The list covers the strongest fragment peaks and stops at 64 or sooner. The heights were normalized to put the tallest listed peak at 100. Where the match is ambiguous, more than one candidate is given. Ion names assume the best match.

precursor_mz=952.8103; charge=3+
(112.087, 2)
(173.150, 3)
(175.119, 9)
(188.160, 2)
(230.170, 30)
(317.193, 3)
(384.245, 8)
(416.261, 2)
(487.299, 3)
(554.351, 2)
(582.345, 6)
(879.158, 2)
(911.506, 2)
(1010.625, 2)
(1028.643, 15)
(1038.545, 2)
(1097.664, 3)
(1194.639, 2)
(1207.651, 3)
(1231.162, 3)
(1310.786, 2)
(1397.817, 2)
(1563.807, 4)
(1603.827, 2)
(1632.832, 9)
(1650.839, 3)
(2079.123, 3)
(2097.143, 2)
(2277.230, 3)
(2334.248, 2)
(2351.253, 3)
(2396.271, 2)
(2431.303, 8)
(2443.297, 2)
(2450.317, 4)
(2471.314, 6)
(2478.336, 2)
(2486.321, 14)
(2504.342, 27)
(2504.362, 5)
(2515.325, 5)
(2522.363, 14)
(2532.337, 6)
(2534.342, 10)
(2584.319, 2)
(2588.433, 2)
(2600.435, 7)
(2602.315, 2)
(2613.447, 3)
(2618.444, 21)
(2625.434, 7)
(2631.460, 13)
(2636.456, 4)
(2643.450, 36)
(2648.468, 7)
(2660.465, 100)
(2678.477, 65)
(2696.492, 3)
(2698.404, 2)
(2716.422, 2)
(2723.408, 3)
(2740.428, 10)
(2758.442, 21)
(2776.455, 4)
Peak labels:
| m/z | ion |
|---|---|
| 112.087 | imm(R-NH3) |
| 175.119 | y1 |
| 230.170 | cleaved tag |
| 317.193 | y3 |
| 384.245 | b2 |
| 416.261 | y4 |
| 487.299 | y5 |
| 554.351 | a4 |
| 582.345 | b4 |
| 1010.625 | y8-H2O |
| 1028.643 | y8 |
| 1038.545 | b9 |
| 1097.664 | y9-H3PO4 |
| 1194.639 | b11 |
| 1310.786 | y11-H3PO4 |
| 1397.817 | y12-H3PO4 |
| 1563.807 | b15-H3PO4 |
| 2584.319 | b23-H3PO4 |
Proposed peptides:
- (tmt)-PGPTPSGTNVGS(ph)SGRS(ph)PSK(tmt)AVAAR, probability 0.70
- (tmt)-PGPTPSGTNVGSS(ph)GRS(ph)PSK(tmt)AVAAR, probability 0.10
- another sequence or form, probability 0.20
Localization is not certain.
Species: Homo sapiens

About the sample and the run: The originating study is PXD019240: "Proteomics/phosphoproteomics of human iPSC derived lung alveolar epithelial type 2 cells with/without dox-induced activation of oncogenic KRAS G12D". The biological material was derived from Homo sapiens. The sample: strain: iPSC line with NKX2-1 GFP and SFTPC tdTomato reporters; material: iPSC-derived alveolar epithelial type 2 cells; genotype: doxycycline-inducible KRAS G12D in AAVS1; extract: phosphopeptide enrichment; tmt mix: doxycycline vs vehicle. Proteins were subjected to digestion with trypsin. The instrument in this experiment was Q Exactive HF-X. Note that fragments of known charge are reported as if singly charged.